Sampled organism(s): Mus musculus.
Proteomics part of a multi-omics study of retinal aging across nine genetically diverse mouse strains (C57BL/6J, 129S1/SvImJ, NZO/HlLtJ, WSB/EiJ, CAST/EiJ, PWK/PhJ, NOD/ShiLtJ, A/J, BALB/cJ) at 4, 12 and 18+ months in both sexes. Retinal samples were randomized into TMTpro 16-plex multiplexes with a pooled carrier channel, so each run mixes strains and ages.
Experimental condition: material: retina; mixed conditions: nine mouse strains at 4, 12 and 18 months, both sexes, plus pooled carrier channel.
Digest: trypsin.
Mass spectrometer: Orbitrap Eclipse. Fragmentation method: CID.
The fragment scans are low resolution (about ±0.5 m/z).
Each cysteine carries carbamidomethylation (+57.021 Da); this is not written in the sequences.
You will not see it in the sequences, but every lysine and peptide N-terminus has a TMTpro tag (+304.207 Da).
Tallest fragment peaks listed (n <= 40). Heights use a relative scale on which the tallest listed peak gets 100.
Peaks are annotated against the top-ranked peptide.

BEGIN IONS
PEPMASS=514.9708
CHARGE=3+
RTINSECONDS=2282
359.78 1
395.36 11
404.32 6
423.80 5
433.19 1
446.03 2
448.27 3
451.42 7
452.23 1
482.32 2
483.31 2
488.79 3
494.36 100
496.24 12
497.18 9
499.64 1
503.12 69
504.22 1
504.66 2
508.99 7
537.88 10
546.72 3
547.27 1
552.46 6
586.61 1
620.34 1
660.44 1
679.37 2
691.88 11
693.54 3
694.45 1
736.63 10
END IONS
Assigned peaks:
451.42 y1
552.46 y2
404.32 y5 2+
483.31 y7 2+
736.63 b5
496.24 b8 2+
693.54 y4-NH3
395.36 y5-H2O 2+
423.80 y6-H2O 2+
537.88 b9-H2O 2+
452.23 y1 isotope
694.45 y4-NH3 isotope
Sequence: TATTGPGTTK
Confidence in the match: 0.99
Molecular formula: C54[13C]14H117N13[15N]4O22 | Precursor error: -0.3 ppm | Residues the ladder does not order: T1-T3, T4-G5, P6-T8